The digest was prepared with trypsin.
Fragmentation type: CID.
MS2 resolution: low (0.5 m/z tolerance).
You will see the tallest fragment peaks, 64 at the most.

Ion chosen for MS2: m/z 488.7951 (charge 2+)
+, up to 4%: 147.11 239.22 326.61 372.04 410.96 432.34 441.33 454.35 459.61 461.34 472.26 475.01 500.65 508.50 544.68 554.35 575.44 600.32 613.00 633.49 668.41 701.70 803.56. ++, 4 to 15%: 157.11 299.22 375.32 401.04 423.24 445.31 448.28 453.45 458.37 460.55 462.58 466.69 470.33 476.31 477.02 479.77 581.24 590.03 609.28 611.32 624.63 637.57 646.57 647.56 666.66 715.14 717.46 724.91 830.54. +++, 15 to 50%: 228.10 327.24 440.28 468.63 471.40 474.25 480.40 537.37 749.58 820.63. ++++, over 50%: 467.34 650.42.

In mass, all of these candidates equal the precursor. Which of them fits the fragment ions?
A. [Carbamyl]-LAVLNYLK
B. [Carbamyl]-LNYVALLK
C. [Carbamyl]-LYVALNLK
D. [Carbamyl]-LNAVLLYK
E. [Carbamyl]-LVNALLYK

Candidate A.

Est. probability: 0.85
Fragment ions: y1 = 147.11 | b1 = 157.11 | b2 = 228.10 | a3 = 299.22 | b3 = 327.24 | y6²⁺ = 375.32 | y3 = 423.24 | b4 = 440.28 | b4 13C = 441.33 | y4 = 537.37 | b5 = 554.35 | y5-NH3 = 633.49 | y5 = 650.42 | b6 = 717.46 | y6 = 749.58 | y7-NH3 = 803.56 | y7 = 820.63 | b7 = 830.54